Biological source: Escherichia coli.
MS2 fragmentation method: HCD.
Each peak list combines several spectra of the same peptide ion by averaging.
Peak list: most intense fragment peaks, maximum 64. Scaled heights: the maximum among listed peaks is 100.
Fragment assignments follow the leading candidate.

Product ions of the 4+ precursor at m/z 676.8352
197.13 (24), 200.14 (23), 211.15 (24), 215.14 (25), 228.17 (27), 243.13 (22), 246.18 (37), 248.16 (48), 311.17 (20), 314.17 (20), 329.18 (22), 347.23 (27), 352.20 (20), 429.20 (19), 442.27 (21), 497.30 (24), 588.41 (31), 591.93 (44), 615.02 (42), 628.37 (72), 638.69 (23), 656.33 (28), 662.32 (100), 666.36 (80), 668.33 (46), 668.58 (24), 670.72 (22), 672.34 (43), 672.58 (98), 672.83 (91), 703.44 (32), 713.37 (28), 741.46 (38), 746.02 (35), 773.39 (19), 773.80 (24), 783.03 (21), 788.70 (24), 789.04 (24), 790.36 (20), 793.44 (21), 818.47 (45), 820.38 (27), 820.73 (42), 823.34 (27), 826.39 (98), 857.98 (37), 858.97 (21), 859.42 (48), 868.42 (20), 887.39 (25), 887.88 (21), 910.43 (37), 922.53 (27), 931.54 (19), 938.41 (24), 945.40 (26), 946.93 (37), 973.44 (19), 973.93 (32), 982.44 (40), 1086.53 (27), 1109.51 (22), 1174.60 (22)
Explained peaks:
- 248.16: y2 +TK
- 347.23: y3 +V
- 588.41: y5 +LK
- 703.44: y6 +D
- 818.47: y7 +D
- 931.54: y8 +I
- 946.93: y17^2
- 982.44: y18^2 +A
- 788.70: y22^3
- 826.39: y23^3 +L
- 859.42: y24^3 +V
- 228.17: b2 +KV
- 628.37: b6
- 741.46: b7 +I
- 887.39: b17^2
- 591.93: b17^3
- 938.41: y17-NH3^2
- 973.44: y18-H2O^2
- 973.93: y18-NH3^2
- 1109.51: y21-NH3^2
- 211.15: b2-NH3
- 672.34: precursor-H2O^4
- 672.58: precursor-NH3^4
- 215.14: int. LE-CO
- 243.13: int. LE
- 672.83: precursor-NH3^4 M+1
- 789.04: y22^3 M+1
- 887.88: b17^2 M+1
Plausible peptides:
- KVLESAIANAEHNDGADIDDLKVTK + a potassium ion in place of a proton (+37.956 Da) (site open) (0.99)
Taxon: Escherichia coli